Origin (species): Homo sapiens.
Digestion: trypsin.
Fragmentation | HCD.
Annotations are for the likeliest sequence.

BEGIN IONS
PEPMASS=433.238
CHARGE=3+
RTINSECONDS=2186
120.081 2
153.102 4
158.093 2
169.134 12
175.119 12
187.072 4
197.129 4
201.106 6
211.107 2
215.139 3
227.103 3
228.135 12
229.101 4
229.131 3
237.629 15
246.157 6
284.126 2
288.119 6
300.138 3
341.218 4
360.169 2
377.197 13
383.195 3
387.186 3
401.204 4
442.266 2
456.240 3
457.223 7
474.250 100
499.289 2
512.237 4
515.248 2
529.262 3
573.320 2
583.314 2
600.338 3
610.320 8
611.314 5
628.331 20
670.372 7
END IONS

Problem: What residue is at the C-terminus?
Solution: R (arginine).

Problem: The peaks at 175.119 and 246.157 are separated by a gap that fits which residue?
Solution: For a gap of 71.038, the match is alanine (A), with residue mass 71.037.

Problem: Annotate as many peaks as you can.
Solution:
ion	m/z
y4	474.250
b6	628.331
y4^2	237.629
y3	377.197
internal PV-28	169.134
y1	175.119
b2	228.135
b6-18	610.320
y4-17	457.223
y6	670.372
y2	246.157
internal PM-28	201.106
internal TGE	288.119
internal PM	229.101
internal PV	197.129
b3	341.218
internal GE	187.072
internal LTGE	401.204
internal PMA	300.138
a6	600.338
internal LT	215.139
internal GEPV	383.195
internal EP	227.103
y2-17	229.131
y4-18	456.240
b5	499.289
internal GEP	284.126
b4	442.266
y3-17	360.169
y5	573.320
b2-17	211.107
y1-17	158.093

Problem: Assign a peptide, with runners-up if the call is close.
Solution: VQLTGEPVPMAR (0.99)

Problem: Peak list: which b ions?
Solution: b2, b3, b4, b5 and b6.

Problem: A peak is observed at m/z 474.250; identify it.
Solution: m/z 474.250 is due to y4, that is, the last 4 residues (PMAR), charge 1+.

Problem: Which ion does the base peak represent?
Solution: At m/z 474.250: y4, corresponding to the last 4 residues (PMAR), charge 1+.